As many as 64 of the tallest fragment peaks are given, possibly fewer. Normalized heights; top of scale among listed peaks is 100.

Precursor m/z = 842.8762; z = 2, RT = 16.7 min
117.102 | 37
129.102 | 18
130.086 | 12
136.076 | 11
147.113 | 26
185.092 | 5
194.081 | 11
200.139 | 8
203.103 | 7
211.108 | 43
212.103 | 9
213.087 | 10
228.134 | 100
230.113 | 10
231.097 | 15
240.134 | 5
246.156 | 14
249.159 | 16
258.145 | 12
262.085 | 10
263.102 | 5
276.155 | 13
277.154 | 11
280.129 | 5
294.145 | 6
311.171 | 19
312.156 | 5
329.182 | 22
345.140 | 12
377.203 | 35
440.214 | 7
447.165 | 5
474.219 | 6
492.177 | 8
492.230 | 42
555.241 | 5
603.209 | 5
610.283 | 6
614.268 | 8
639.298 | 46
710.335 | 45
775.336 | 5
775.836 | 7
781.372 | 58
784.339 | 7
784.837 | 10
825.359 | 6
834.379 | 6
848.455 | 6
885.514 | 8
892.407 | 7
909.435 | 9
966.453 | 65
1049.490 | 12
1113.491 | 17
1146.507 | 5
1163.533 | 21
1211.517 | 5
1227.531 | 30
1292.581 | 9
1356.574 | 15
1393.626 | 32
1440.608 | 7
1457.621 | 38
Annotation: y_1+ +K 147.113 | y_2+ +E 276.155 | y_3+ +T 377.203 | y_4+ +D 492.230 | y_5+ +F 639.298 | y_6+ +A 710.335 | y_7+ +A 781.372 | y_8+ +Q 909.435 | y_9+ +G 966.453 | y_10+ +M[Oxidation] 1113.491 | y_11+ +N 1227.531 | y_11++ 614.268 | y_12+ +E 1356.574 | y_13+ +T 1457.621 | b_2+ +VQ 228.134 | b_3+ +T 329.182 | y_1-H2O+ 129.102 | y_1-NH3+ 130.086 | y_2-H2O+ 258.145 | y_4-H2O+ 474.219 | y_8-NH3+ 892.407 | y_10-CH4SO+ 1049.490 | y_11-CH4SO+ 1163.533 | y_12-CH4SO+ 1292.581 | y_13-CH4SO+ 1393.626 | y_14-H2O++ 784.339 | y_14-NH3++ 784.837 | b_2-NH3+ 211.108 | b_3-H2O+ 311.171 | b_3-NH3+ 312.156 | b_4-H2O+ 440.214 | b_5-NH3+ 555.241 | a_2+ 200.139 | TE-CO internal 203.103 | QT-H2O internal 212.103 | TE-H2O internal 213.087 | QT internal 230.113 | TE internal 231.097 | NM[Oxidation] internal 262.085 | FD internal 263.102 | TEN internal 345.140 | NM[Oxidation]GQ internal 447.165 | TENM[Oxidation] internal 492.177
Call: VQTENM[Oxidation]GQAAFDTEK (confidence 99%)
Mods: oxidation on M6
Chemical formula: C69H109N19O28S
Calculated mass: 1683.7410 Da
Mass error: -1.9 ppm
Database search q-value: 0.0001
Protein: 3-isopropylmalate dehydrogenase (leuB, A3DHI2)
Position in protein: 150-164
Protein's organism: Acetivibrio thermocellus
Measured neutral mass: 1683.738 Da
Residues whose order the peaks leave open: V1-Q2

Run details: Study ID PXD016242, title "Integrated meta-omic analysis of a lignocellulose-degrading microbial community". Experimental condition: organism: SEM1b microbial consortium (Ruminiclostridium thermocellum, Coprothermobacter proteolyticus, Methanothermobacter thermautotrophicus and others); material: cells from culture; medium: spruce cellulose medium; time: 23 h. The digestion used trypsin. Acquisition details: instrument Q Exactive, fragmentation HCD.